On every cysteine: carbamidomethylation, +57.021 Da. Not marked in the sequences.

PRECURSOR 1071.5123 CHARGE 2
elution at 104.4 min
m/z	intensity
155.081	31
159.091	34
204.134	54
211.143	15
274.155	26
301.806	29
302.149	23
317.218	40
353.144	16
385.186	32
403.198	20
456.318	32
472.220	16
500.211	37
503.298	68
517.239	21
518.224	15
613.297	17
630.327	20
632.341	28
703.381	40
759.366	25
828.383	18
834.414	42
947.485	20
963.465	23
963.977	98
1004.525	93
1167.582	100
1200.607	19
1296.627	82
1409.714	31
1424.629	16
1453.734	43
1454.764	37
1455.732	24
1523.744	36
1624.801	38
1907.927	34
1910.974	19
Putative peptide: ESPGFTNLEYGLMAEWLGK (99%)
Mods: none
Precursor mass error: -1.8 ppm
Explained intensity: 67%
Backbone bonds with an ion: 13 of 18
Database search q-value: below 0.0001
Source protein: Uncharacterized protein (SMACR_07559, A0A8S8ZYA4)
Protein positions: 81-99
Taxon: Sordaria macrospora
Measured neutral mass: 2141.010 Da
Residues the ladder does not order: E1-S2, P3-F5, G11-L12, G18-K19
What each peak is: 155.081 -> int PG, 159.091 -> imm W, 204.134 -> y2, 302.149 -> int PGF, 317.218 -> y3, 353.144 -> b4-H2O, 403.198 -> int PGFT, 500.211 -> b5-H2O, 503.298 -> y4, 517.239 -> int PGFTN, 518.224 -> b5, 630.327 -> int PGFTNL, 632.341 -> y5, 703.381 -> y6, 828.383 -> b8-H2O, 834.414 -> y7, 963.465 -> y17^2, 1004.525 -> y9, 1167.582 -> y10, 1296.627 -> y11, 1409.714 -> y12, 1523.744 -> y13, 1624.801 -> y14, 1907.927 -> y17-H2O

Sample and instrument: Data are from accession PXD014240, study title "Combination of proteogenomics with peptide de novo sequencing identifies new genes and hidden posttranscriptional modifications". Source species: Sordaria macrospora. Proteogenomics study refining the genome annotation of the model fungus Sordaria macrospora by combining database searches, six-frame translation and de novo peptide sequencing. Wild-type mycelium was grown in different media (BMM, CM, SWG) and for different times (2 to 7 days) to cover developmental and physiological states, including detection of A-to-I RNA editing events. Conditions of this sample: strain: R19027 (wild type); genotype: wild type; genome: PRJNA391581; material: mycelium; time: 7 days; medium: BMM liquid medium; method: trypsin digestion, pH 8. Digestion enzyme: trypsin.